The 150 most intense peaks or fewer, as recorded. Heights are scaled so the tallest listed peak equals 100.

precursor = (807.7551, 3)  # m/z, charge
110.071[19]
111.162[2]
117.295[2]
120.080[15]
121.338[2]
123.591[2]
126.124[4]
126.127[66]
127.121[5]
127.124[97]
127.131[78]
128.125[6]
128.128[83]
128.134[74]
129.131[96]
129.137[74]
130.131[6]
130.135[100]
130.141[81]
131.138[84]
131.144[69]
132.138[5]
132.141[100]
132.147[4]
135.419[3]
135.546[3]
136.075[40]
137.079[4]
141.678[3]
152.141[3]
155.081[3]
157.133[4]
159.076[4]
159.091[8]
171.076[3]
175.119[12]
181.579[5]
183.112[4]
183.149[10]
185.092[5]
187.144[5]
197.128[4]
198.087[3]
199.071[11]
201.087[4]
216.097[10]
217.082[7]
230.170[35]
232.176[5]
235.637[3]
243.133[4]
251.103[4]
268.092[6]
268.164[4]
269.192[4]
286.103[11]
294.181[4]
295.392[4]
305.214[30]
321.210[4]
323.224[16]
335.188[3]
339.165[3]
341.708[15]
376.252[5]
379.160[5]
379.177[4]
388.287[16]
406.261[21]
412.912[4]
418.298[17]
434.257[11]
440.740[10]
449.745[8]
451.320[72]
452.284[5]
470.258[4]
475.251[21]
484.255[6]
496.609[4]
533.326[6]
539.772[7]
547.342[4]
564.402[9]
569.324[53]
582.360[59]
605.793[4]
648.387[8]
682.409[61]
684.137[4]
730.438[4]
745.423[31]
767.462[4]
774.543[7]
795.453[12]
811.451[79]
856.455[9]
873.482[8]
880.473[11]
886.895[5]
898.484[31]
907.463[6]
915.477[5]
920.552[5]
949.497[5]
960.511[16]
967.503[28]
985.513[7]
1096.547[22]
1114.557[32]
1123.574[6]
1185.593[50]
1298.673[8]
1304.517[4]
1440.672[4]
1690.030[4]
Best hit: [TMTpro]-TYLESSEALYSQYMK[TMTpro]
Estimated confidence: confident
Precursor error: +0.2 ppm
Explained intensity: 79%
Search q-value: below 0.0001
Organism: Mus musculus
Precursor neutral mass: 2420.243 Da
Order taken from the database: none
Fragment assignments: tag reporter = 126.124 | tag reporter = 126.127 | tag reporter = 127.121 | tag reporter = 127.124 | tag reporter = 127.131 | tag reporter = 128.125 | tag reporter = 128.128 | tag reporter = 128.134 | tag reporter = 129.131 | tag reporter = 129.137 | tag reporter = 130.131 | tag reporter = 130.135 | tag reporter = 130.141 | tag reporter = 131.138 | tag reporter = 131.144 | tag reporter = 132.138 | tag reporter = 132.141 | tag reporter = 132.147 | immonium Y = 136.075 | immonium Y iso1 = 137.079 | int. SQ-H2O = 198.087 | int. ES-H2O = 199.071 | int. EA = 201.087 | int. SQ = 216.097 | int. ES = 217.082 | int. LE = 243.133 | int. YS = 251.103 | whole tag = 305.214 | int. YSQ = 379.160 | b1 = 406.261 | y1 = 451.320 | b2 = 569.324 | y2 = 582.360 | b3 = 682.409 | y3 = 745.423 | b4 = 811.451 | y4-NH3 = 856.455 | y4 = 873.482 | b5-H2O = 880.473 | b5 = 898.484 | y5 = 960.511 | b6-H2O = 967.503 | b6 = 985.513 | b7-H2O = 1096.547 | b7 = 1114.557 | y6 = 1123.574 | b8 = 1185.593 | b9 = 1298.673

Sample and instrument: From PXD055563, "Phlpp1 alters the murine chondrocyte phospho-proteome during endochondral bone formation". Species of origin: Mus musculus. Experimental condition: material: chondrocytes; extract: total protein (unenriched); fraction: 06. Digestion was done with trypsin. Instrument used: Orbitrap Fusion Lumos.